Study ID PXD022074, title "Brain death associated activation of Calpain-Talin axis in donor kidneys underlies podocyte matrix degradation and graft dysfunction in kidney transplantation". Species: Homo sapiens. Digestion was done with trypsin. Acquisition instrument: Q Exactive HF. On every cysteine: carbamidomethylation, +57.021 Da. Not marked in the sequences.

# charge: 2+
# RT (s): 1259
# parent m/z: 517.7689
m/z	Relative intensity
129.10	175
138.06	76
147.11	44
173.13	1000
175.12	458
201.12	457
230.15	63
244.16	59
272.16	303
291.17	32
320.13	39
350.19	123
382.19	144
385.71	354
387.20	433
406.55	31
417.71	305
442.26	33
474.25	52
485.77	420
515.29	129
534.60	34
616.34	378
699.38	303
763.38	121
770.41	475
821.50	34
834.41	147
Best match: SLAM(ox)TKPDR
Match probability: 99%
Alternatives: none
Mods: oxidation on M4
Calculated mass: 1033.5226 Da
Mass error: +0.6 ppm
Intensity explained: 93%
Backbone bonds with an ion: 7 of 8
Protein match: Cytoplasmic dynein 1 heavy chain 1 (DYNC1H1, Q14204)
Location: 2038-2046
Organism: Homo sapiens
Residues the ladder does not order: P7-D8
Marked peaks: 173.13 a2 | 175.12 y1 | 201.12 b2 | 230.15 TK internal | 244.16 a3 | 272.16 b3 | 320.13 AM(ox)T internal | 350.19 y6-CH4SO²⁺ | 382.19 y6²⁺ | 385.71 y7-CH4SO²⁺ | 387.20 y3 | 417.71 y7²⁺ | 442.26 y8-CH4SO²⁺ | 474.25 y8²⁺ | 485.77 precursor-CH4SO²⁺ | 515.29 y4 | 616.34 y5 | 699.38 y6-CH4SO | 763.38 y6 | 770.41 y7-CH4SO | 834.41 y7